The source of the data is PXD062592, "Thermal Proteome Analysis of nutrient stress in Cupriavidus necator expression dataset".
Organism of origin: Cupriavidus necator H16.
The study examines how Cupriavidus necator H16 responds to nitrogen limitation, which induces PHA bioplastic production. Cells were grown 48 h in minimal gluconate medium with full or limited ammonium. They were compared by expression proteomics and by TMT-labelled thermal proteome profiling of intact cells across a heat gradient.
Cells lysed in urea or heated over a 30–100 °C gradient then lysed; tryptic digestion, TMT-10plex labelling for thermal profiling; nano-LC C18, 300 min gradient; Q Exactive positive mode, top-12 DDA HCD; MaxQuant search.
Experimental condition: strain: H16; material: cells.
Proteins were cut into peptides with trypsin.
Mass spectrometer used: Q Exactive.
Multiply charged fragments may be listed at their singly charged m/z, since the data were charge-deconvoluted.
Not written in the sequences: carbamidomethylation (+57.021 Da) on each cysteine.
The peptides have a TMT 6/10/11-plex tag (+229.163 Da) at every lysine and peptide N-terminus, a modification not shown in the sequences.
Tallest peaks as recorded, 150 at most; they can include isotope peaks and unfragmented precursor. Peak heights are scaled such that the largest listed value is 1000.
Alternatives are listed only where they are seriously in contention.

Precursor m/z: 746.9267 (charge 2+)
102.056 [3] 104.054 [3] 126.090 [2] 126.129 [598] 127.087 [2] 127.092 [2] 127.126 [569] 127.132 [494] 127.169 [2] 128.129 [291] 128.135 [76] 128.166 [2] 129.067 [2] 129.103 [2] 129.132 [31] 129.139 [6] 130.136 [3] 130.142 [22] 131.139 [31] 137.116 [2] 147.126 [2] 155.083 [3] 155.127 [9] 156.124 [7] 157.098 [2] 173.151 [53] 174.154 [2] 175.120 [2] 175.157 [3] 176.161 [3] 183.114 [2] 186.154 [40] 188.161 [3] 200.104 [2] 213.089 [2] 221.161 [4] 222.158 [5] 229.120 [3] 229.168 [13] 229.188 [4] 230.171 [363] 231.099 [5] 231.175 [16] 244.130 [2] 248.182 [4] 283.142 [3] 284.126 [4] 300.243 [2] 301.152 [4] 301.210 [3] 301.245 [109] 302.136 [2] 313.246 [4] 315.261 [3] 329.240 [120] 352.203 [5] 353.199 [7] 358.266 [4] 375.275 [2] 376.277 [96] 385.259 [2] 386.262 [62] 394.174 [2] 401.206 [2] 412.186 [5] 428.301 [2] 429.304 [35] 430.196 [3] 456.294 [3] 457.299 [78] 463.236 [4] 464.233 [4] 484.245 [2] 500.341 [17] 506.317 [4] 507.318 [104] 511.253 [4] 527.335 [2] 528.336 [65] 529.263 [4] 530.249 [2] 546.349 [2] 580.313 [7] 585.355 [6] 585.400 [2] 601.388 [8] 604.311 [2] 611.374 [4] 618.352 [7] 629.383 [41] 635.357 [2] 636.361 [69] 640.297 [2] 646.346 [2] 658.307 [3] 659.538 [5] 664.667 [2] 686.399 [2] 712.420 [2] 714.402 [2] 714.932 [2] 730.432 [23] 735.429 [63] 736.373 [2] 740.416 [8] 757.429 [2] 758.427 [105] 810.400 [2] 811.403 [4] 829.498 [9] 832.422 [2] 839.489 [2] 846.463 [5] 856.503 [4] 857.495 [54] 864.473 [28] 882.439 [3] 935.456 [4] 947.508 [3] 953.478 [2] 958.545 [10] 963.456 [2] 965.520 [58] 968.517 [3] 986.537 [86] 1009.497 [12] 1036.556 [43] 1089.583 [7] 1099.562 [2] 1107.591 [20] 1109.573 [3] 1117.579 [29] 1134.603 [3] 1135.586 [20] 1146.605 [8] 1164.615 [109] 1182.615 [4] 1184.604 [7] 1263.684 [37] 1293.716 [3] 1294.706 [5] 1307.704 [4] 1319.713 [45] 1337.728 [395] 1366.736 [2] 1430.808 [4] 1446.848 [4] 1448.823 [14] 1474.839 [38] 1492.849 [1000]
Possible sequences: {"VGAATEVEMK": "very high, 99%"}
Error: +1.1 ppm
Bond coverage: 9 of 9
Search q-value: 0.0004
Source protein: Chaperonin GroEL (groEL, Q0KDR7)
Neutral mass: 1491.839 Da
Identified fragments: 376.277 -> y1; 507.318 -> y2; 636.361 -> y3; 735.429 -> y4; 864.473 -> y5; 965.520 -> y6; 1036.556 -> y7; 1107.591 -> y8; 1164.615 -> y9; 329.240 -> b1; 386.262 -> b2; 457.299 -> b3; 528.336 -> b4; 629.383 -> b5; 758.427 -> b6; 857.495 -> b7; 986.537 -> b8; 1117.579 -> b9; 618.352 -> y3-H2O; 846.463 -> y5-H2O; 947.508 -> y6-H2O; 1089.583 -> y8-H2O; 1146.605 -> y9-H2O; 611.374 -> b5-H2O; 740.416 -> b6-H2O; 839.489 -> b7-H2O; 1099.562 -> b9-H2O; 301.245 -> a1; 358.266 -> a2; 429.304 -> a3; 500.341 -> a4; 601.388 -> a5; 730.432 -> a6; 829.498 -> a7; 958.545 -> a8; 1492.849 -> p; 200.104 -> internal GAA; 244.130 -> internal AAT; 284.126 -> internal ATE-H2O; 301.152 -> internal GAAT; 302.136 -> internal ATE; 401.206 -> internal ATEV; 102.056 -> imm. E; 104.054 -> imm. M; 230.171 -> whole tag; 126.129 -> reporter; 127.126 -> reporter; 127.132 -> reporter; 128.129 -> reporter; 128.135 -> reporter; 129.132 -> reporter; 129.139 -> reporter; 130.136 -> reporter; 130.142 -> reporter; 131.139 -> reporter; 231.175 -> whole tag 13C